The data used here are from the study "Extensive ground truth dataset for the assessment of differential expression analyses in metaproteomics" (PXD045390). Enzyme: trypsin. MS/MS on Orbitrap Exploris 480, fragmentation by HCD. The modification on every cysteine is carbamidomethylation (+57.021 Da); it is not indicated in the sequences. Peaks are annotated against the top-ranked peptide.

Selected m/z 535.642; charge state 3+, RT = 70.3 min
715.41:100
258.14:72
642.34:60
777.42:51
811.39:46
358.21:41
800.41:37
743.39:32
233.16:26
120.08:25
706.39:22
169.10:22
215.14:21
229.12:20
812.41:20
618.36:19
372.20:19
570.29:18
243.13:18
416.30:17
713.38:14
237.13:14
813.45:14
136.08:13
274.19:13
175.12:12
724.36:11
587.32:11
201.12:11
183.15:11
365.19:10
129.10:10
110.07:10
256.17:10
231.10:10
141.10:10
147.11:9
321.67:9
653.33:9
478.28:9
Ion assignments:
y1 +K: 147.11
y3 +LR: 416.30
y5 +SD: 618.36
y6 +P: 715.41
y6++: 358.21
b2 +VH: 237.13
b3 +Q: 365.19
b4 +L: 478.28
b6 +ID: 706.39
b7 +A: 777.42
y1-H2O: 129.10
imm H: 110.07
Candidate peptides: {"VHQLIDALPSDLRK": "near certain"}
Calculated mass: 1603.9046 Da
Matched intensity: 35%
Residues whose order the peaks leave open: V1-H2, I5-D6, S10-D11, L12-R13